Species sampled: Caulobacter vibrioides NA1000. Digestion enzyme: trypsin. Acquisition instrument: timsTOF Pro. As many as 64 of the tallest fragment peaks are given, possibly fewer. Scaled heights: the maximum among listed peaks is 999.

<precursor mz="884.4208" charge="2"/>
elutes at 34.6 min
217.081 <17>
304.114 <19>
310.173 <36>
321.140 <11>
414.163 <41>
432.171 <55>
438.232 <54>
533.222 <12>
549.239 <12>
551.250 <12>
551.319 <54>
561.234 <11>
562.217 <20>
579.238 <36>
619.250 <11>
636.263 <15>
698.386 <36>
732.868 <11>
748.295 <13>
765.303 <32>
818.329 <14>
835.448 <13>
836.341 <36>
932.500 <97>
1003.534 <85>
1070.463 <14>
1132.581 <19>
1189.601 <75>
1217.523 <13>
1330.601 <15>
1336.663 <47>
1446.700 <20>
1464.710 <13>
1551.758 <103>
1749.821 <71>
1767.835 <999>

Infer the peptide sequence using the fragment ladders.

The precursor has m/z 884.4208 and charge 2+, which gives a neutral mass of 1766.827 Da.

y series read C-terminus first; origin at water plus a proton (19.018):
y2 310.173: +291.155 = a mass that would fit K + Y
y(n) 438.232: +128.059 = a mass that would fit Q, or A + G
y(n) 551.319: +113.087 = L/I
y(n) 698.386: +147.067 = F
y(n) 835.448: +137.062 = H
y(n) 932.500: +97.052 = P
y(n) 1003.534: +71.034 = A
y(n) 1132.581: +129.047 = E
y(n) 1189.601: +57.020 = G
y(n) 1336.663: +147.062 = F
y(n) 1464.710: +128.047 = Q
y(n) 1551.758: +87.048 = S
MH+ exceeds the last y ion by 216.08, corresponding to a mass that would fit D + T, or E + S

b ions: N-terminus first, starting mass one proton (1.007):
b2 217.081: +216.074 = a mass that would fit D + T, or E + S
b3 304.114: +87.033 = S
b4 432.171: +128.057 = Q
b5 579.238: +147.067 = F
b6 636.263: +57.025 = G
b7 765.303: +129.040 = E
b8 836.341: +71.038 = A
b10 1070.463: +234.122 = a mass that would fit H + P
b11 1217.523: +147.060 = F
b12 1330.601: +113.078 = L/I

Result: [gap 216.074]SQFGEAPHFL[gap 128.059][gap 291.155], incomplete where a mass is shown. Any L could be I.

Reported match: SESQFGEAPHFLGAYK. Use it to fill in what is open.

216.074: SE, 216.075 by calculation
128.059: GA, 128.059 by calculation
291.155: YK, 291.158 by calculation
The peptide's calculated mass is 1766.826 Da.

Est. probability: 99%
Fragment assignments: 1767.84: parent, 1551.76: y14, 932.50: y8, 1003.53: y9, 1189.60: y11, 432.17: b4, 438.23: y4, 551.32: y5, 1336.66: y12, 414.16: b4-H2O, 310.17: y2, 579.24: b5, 698.39: y6, 836.34: b8, 765.30: b7, 1446.70: y13-H2O, 562.22: b5-NH3, 304.11: b3, 1132.58: y10, 217.08: b2, 1330.60: b12, 636.26: b6, 1070.46: b10, 818.33: b8-H2O, 1464.71: y13, 835.45: y7, 1217.52: b11, 561.23: b5-H2O, 732.87: y13(2+)